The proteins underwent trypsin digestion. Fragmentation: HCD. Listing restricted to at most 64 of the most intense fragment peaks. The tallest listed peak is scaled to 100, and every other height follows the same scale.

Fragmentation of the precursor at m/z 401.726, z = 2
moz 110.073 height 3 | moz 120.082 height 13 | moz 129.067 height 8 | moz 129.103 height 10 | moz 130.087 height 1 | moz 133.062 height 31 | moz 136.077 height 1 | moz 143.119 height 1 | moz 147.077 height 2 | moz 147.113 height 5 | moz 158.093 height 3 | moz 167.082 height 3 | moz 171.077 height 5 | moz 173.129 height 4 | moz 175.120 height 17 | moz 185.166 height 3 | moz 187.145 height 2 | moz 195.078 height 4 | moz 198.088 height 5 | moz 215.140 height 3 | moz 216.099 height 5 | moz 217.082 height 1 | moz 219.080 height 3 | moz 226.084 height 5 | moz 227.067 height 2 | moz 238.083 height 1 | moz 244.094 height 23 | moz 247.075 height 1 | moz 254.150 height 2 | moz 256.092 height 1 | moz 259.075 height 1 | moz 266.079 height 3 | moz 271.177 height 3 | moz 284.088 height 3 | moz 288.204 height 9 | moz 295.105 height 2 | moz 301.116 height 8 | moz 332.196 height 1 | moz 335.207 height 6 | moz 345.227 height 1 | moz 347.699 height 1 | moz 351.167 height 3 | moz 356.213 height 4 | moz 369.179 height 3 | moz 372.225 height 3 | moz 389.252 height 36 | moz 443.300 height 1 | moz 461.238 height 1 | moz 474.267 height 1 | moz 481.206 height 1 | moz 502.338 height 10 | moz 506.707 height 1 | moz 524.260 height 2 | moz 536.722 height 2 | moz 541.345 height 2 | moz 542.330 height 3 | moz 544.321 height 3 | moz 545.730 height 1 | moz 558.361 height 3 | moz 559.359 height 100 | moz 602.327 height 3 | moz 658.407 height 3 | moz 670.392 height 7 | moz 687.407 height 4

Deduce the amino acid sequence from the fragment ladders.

Precursor: m/z 401.726; charge: 2+; neutral mass: 801.437 Da.

In the y series, reading runs from the C-terminus and begins at water plus a proton (19.018):
y1 175.120: +156.102 = R
y2 288.204: +113.084 = L/I
y3 389.252: +101.048 = T
y4 502.338: +113.086 = L/I
y5 559.359: +57.021 = G
Whole peptide (MH+) minus the last y ion: 243.09 = a gap that may be D + Q, or E + N, or G + W (this step gives no order)

Stepping through the b ions from the N-terminus, beginning from a proton (1.007):
b2 244.094: +243.087 = a gap that may be D + Q, or E + N, or G + W (this step gives no order)
b3 301.116: +57.022 = G

These steps get as far as (243.087 Da)GLTLR, leaving the gaps open. Leu and Ile weigh the same, so both are written L.

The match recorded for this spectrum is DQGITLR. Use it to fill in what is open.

243.087 = DQ (calculated 243.086)
Its calculated mass is 801.434 Da, and the precursor gives 801.437.

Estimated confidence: very strong
Ion assignments:
175.120  y1
288.204  y2
389.252  y3
502.338  y4
559.359  y5
244.094  b2
301.116  b3
158.093  y1-NH3
271.177  y2-NH3
372.225  y3-NH3
541.345  y5-H2O
542.330  y5-NH3
670.392  y6-NH3
335.207  y6-H2O++
226.084  b2-H2O
227.067  b2-NH3
284.088  b3-NH3
216.099  a2
187.145  IT-CO internal
215.140  IT internal